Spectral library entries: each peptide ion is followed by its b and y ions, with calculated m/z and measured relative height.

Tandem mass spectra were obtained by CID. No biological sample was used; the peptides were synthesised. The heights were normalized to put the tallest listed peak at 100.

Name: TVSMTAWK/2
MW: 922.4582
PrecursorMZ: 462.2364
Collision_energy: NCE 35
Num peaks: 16
147.113 1 y1
201.123 25 b2
253.142 1 y4^2
288.155 2 b3
333.192 1 y2
362.178 1 y6^2
404.229 1 y3
411.713 1 y7^2
419.196 1 b4
505.277 2 y4
520.244 1 b5
591.281 1 b6
636.317 3 y5
723.349 100 y6
777.360 1 b7
822.418 1 y7

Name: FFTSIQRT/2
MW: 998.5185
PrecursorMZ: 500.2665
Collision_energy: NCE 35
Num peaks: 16
259.158 1 y4^2
276.167 8 y2
295.144 34 b2
353.198 4 y6^2
396.192 15 b3
404.225 28 y3
426.732 8 y7^2
440.737 29 b7^2
483.224 5 b4
517.309 14 y4
596.308 8 b5
604.341 25 y5
705.389 100 y6
724.366 5 b6
852.457 2 y7
880.468 3 b7

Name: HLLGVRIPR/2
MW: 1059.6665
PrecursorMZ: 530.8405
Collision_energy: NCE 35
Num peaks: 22
175.119 10 y1
211.132 5 b4^2
251.150 46 b2
271.182 5 y4^2
272.172 17 y2
320.716 6 y5^2
349.227 3 y6^2
364.234 11 b3
385.256 11 y3
395.258 100 b7^2
405.769 22 y7^2
421.256 13 b4
462.311 19 y8^2
520.324 17 b5
541.357 5 y4
640.425 11 y5
676.425 11 b6
697.447 21 y6
789.509 7 b7
810.531 27 y7
886.562 18 b8
923.615 5 y8

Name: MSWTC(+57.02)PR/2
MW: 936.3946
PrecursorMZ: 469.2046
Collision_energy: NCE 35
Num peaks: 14
175.119 3 y1
219.080 32 b2
267.129 1 y4^2
272.172 22 y2
360.168 71 y5^2
403.684 9 y6^2
405.159 10 b3
432.202 38 y3
506.207 14 b4
533.250 74 y4
666.237 6 b5
719.329 100 y5
763.290 2 b6
806.361 49 y6

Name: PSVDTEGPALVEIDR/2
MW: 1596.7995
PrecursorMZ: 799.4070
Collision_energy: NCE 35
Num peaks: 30
284.160 2 b3
290.146 4 y2
399.187 22 b4
403.230 5 y3
485.272 1 y9^2
500.235 5 b5
532.273 28 y4
600.317 1 y11^2
629.278 17 b6
631.341 22 y5
657.830 2 y12^2
686.299 9 b7
707.365 3 y13^2
744.425 9 y6
750.881 1 y14^2
783.352 2 b8
815.462 2 y7
854.389 3 b9
912.515 52 y8
967.473 9 b10
969.536 100 y9
1066.542 14 b11
1098.579 31 y10
1195.584 5 b12
1199.627 28 y11
1308.668 4 b13
1314.654 18 y12
1413.722 8 y13
1423.695 7 b14
1500.754 3 y14

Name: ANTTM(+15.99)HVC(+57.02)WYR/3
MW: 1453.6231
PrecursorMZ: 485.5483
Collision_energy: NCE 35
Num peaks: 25
175.119 1 y1
186.087 11 b2
262.634 1 y3^2
287.135 3 b3
338.182 1 y2
386.176 2 b7^2
388.183 2 b4
392.184 7 y5^2
460.713 4 y6^2
466.192 2 b8^2
524.262 3 y3
534.231 19 y7^2
535.218 3 b5
559.231 1 b9^2
584.755 33 y8^2
635.279 100 y9^2
640.763 1 b10^2
672.277 1 b6
684.292 10 y4
692.300 7 y10^2
771.345 1 b7
783.361 1 y5
920.420 1 y6
931.376 1 b8
1067.455 1 y7

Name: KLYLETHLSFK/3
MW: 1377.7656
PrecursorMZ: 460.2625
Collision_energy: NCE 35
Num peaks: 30
147.113 3 y1
203.128 1 b3^2
242.186 2 b2
294.181 3 y2
316.182 12 y5^2
324.192 1 b5^2
366.706 75 y6^2
374.716 1 b6^2
381.213 13 y3
405.250 1 b3
431.227 3 y7^2
443.245 10 b7^2
487.769 16 y8^2
494.297 23 y4
499.787 4 b8^2
518.334 2 b4
543.303 4 b9^2
569.301 82 y9^2
616.837 9 b10^2
625.843 100 y10^2
631.356 13 y5
647.376 16 b5
732.404 8 y6
748.424 3 b6
861.446 11 y7
885.483 1 b7
974.531 7 y8
998.567 1 b8
1085.599 1 b9
1137.594 1 y9

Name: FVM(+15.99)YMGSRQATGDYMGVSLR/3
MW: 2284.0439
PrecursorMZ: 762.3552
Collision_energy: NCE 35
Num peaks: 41
247.144 9 b2
266.166 2 y5^2
288.203 3 y2
375.235 38 y3
394.180 10 b3
413.218 4 y7^2
474.303 6 y4
499.242 5 y9^2
531.325 42 y5
549.766 9 y10^2
557.243 17 b4
558.752 15 b9^2
585.285 14 y11^2
594.270 21 b10^2
644.794 11 b11^2
649.314 26 y12^2
662.365 24 y6
673.305 16 b12^2
688.283 16 b5
727.364 23 y13^2
730.818 52 b13^2
745.305 100 b6
799.391 33 y15^2
825.429 8 y7
832.337 5 b7
864.911 17 y16^2
877.870 15 b15^2
906.381 12 b16^2
940.456 8 y8
955.915 32 b17^2
997.477 23 y9
999.431 17 b18^2
1019.961 30 y18^2
1055.973 5 b19^2
1098.525 14 y10
1116.496 9 b9
1169.562 3 y11
1187.534 8 b10
1288.581 1 b11
1297.620 5 y12
1460.630 2 b13

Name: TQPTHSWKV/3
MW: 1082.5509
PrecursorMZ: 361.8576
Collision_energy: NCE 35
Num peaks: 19
118.086 1 y1
230.114 23 b2
246.181 1 y2
260.150 1 y4^2
283.140 2 b5^2
326.656 1 b6^2
327.166 1 b3
328.679 2 y5^2
379.203 1 y6^2
419.696 5 b7^2
427.730 100 y7^2
428.214 40 b4
432.261 1 y3
483.743 3 b8^2
491.759 1 y8^2
519.293 3 y4
565.273 1 b5
656.352 1 y5
757.399 1 y6

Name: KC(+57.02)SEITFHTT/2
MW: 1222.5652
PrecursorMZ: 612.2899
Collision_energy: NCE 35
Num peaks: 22
221.113 5 y2
289.133 5 b2
358.172 12 y3
360.173 1 b6^2
360.190 1 y6^2
376.165 1 b3
468.227 1 y8^2
502.237 66 b8^2
505.208 10 b4
505.241 10 y4
548.242 8 y9^2
552.761 100 b9^2
606.288 4 y5
618.292 4 b5
719.339 16 b6
719.372 16 y6
848.415 9 y7
866.408 38 b7
935.447 17 y8
1003.467 20 b8
1095.478 42 y9
1104.514 1 b9

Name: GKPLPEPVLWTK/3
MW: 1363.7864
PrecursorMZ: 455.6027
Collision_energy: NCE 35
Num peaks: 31
142.092 1 b3^2
147.113 1 y1
186.124 7 b2
217.624 1 y3^2
247.160 6 b5^2
248.160 1 y2
274.166 3 y4^2
283.176 1 b3
311.682 29 b6^2
360.208 5 b7^2
372.226 100 y6^2
396.261 12 b4
409.742 6 b8^2
434.240 7 y3
466.284 3 b9^2
485.274 3 y8^2
493.313 1 b5
541.816 1 y9^2
547.324 14 y4
559.324 1 b10^2
590.342 10 y10^2
609.848 1 b11^2
622.356 35 b6
646.392 4 y5
654.390 1 y11^2
719.409 1 b7
743.445 31 y6
818.477 1 b8
872.488 1 y7
931.561 1 b9
969.540 1 y8

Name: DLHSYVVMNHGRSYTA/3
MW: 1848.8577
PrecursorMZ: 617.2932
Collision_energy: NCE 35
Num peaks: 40
191.103 2 y2
227.108 2 b4^2
229.118 2 b2
299.153 1 y5^2
354.166 1 y3
358.174 2 b6^2
366.177 15 b3
396.193 13 y7^2
453.209 10 b4
453.215 10 y8^2
473.229 3 b8^2
518.735 9 y9^2
530.250 7 b9^2
568.269 19 y10^2
597.299 13 y5
598.779 11 b10^2
616.273 1 b5
617.803 1 y11^2
627.290 1 b11^2
654.321 28 y6
699.335 32 y12^2
705.341 4 b12^2
715.341 16 b6
742.851 100 y13^2
791.379 14 y7
811.381 36 y14^2
814.409 14 b7
830.388 12 b14^2
867.923 10 y15^2
880.912 19 b15^2
905.422 11 y8
945.450 5 b8
1036.463 4 y9
1059.493 4 b9
1135.531 2 y10
1234.600 1 y11
1253.573 1 b11
1397.663 1 y12
1409.674 1 b12
1484.695 1 y13

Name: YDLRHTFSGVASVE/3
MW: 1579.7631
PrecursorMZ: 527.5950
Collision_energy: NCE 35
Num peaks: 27
148.060 1 y1
247.129 5 y2
279.098 1 b2
334.161 2 y3
343.174 1 b5^2
392.182 1 b3
393.698 1 b6^2
405.198 2 y4
467.233 1 b7^2
504.266 1 y5
539.259 1 b9^2
548.283 1 b4
561.288 1 y6
588.793 4 b10^2
595.302 1 y11^2
624.312 8 b11^2
648.320 1 y7
651.844 1 y12^2
667.828 27 b12^2
685.342 1 b5
717.362 100 b13^2
786.389 1 b6
795.388 1 y8
896.436 1 y9
933.458 1 b7
1020.490 1 b8
1077.511 1 b9